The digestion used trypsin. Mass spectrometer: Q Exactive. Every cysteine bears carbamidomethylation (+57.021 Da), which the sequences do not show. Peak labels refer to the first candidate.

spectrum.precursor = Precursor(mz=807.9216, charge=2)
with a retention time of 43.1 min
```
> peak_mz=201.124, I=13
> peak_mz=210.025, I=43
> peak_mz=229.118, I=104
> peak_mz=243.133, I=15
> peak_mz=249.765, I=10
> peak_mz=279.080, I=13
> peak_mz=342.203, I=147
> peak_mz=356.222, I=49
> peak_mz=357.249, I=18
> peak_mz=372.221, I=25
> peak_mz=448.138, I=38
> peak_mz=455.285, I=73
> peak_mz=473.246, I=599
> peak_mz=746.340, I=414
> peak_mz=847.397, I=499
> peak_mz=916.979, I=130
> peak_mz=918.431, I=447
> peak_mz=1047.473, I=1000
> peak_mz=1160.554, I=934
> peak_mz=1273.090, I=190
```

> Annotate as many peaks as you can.
201.124: a2, 229.118: b2, 243.133: internal EI, 342.203: b3, 455.285: b4, 473.246: y4, 746.340: y7, 847.397: y8, 918.431: y9, 1047.473: y10, 1160.554: y11

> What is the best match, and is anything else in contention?
VEILLEATGTDPNSR
Est. probability: 99%
Not ruled out: none close

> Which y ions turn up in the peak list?
y4, y7, y8, y9, y10 and y11.

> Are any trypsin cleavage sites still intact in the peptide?
Count: 0.

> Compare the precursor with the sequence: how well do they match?
The computed m/z is 807.9203; the error is therefore +1.6 ppm.

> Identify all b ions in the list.
b2, b3 and b4.